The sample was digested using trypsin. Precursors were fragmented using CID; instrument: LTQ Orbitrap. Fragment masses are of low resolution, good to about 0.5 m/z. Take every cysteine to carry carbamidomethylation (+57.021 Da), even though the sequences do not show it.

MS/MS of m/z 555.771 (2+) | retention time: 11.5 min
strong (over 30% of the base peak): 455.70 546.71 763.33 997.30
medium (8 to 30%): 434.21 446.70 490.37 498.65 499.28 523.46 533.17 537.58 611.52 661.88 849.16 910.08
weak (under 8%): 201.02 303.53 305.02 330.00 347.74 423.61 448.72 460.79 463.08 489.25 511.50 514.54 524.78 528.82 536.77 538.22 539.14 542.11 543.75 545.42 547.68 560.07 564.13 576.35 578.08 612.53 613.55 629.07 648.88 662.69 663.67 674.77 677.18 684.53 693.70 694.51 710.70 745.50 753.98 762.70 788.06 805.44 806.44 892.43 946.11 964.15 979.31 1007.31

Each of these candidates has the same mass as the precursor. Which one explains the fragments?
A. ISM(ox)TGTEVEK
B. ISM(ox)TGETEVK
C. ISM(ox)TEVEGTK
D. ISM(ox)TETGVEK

Result: C, ISM(ox)TEVEGTK. Matched ions (b and y): 11 for A, 11 for B, 16 for C and 12 for D.

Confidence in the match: secure
Interpreted peaks: 305.02 = y3 | 434.21 = y4 | 533.17 = y5 | 763.33 = y7 | 910.08 = y8 | 455.70 = y8^2 | 997.30 = y9 | 499.28 = y9^2 | 201.02 = b2 | 578.08 = b5 | 677.18 = b6 | 806.44 = b7 | 446.70 = y8-H2O^2 | 979.31 = y9-H2O | 490.37 = y9-H2O^2 | 330.00 = b3-H2O | 560.07 = b5-H2O | 546.71 = prec-H2O^2